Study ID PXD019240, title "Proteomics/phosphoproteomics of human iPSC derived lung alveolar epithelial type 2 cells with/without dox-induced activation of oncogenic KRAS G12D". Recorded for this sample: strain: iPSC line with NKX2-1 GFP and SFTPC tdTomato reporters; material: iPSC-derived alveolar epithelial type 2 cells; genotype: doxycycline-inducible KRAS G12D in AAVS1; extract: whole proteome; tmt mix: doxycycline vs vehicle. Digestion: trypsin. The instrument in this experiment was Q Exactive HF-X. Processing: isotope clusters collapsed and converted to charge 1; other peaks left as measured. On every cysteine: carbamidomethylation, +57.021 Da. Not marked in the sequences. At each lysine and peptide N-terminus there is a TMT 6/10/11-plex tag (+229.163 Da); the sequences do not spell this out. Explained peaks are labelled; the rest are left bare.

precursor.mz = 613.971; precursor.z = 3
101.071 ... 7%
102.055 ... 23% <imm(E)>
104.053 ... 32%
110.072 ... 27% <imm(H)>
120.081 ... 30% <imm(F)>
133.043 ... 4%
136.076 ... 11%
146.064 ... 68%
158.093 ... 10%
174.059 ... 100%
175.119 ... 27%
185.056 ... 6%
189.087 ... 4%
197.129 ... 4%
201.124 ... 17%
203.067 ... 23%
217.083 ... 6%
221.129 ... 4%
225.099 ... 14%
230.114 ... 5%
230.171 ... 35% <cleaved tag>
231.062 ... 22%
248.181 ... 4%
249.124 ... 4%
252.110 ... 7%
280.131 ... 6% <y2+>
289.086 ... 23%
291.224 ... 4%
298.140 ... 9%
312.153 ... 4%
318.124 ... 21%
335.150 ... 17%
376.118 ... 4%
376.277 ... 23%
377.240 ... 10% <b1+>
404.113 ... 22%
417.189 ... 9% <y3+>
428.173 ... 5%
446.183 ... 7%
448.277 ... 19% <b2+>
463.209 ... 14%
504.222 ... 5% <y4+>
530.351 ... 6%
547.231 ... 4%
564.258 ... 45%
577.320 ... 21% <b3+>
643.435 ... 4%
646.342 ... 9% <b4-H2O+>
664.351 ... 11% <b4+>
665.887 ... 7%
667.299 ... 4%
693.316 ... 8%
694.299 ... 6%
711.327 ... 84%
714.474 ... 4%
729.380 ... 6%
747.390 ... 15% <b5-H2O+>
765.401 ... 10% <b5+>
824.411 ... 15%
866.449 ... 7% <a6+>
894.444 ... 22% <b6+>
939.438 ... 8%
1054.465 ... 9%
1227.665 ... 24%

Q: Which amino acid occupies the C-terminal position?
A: F, phenylalanine.

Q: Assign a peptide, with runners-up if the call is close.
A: FAESTEISELSHNF
Estimated probability: 99%

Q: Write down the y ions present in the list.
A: y2, y3 and y4.

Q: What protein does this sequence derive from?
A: Thioredoxin domain-containing protein 12 (TXNDC12, O95881), residues 76 to 89.

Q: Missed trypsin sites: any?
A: None present.